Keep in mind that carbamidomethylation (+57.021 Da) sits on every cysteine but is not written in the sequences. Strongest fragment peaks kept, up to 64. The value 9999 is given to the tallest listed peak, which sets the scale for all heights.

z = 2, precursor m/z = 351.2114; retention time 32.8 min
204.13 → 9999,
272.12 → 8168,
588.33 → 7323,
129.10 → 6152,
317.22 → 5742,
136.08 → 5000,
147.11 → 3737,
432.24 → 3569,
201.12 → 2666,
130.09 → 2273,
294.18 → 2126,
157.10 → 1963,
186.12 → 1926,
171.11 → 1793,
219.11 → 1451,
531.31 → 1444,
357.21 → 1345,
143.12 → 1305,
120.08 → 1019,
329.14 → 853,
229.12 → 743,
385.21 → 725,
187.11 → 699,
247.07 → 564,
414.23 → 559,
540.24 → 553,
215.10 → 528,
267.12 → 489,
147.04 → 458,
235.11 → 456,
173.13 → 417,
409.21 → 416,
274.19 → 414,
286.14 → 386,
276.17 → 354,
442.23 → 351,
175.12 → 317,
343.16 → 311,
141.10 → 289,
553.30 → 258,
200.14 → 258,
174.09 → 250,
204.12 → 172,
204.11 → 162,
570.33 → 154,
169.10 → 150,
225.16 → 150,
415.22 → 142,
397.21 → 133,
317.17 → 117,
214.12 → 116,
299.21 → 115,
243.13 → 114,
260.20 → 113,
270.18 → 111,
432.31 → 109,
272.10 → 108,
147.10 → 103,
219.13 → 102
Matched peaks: y1 +K at 147.11; y2 +G at 204.13; y3 +I at 317.22; y4 +D at 432.24; y5 +V at 531.31; y6 +G at 588.33; b2 +LG at 171.11; b3 +V at 270.18; b4 +D at 385.21; y1-H2O at 129.10; y1-NH3 at 130.09; y2-H2O at 186.12; y2-NH3 at 187.11; y3-H2O at 299.21; y4-H2O at 414.23; y6-H2O at 570.33; a2 at 143.12; a4 at 357.21; int. GV at 157.10; int. DI-CO at 201.12; int. VD at 215.10; int. DI at 229.12; int. GVD at 272.12; int. DIG at 286.14
Call: LGVDIGK
Confidence: near certain
Alternatives: none
Error: -5.3 ppm
Explained intensity: 78%
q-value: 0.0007
Precursor neutral mass: 700.408 Da
Residues whose order the peaks leave open: none

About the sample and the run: Species sampled: Mus musculus. Sample conditions: material: male germ cells; fraction: fraction 2. Protease: trypsin. Data were collected with HCD fragmentation on Q Exactive HF.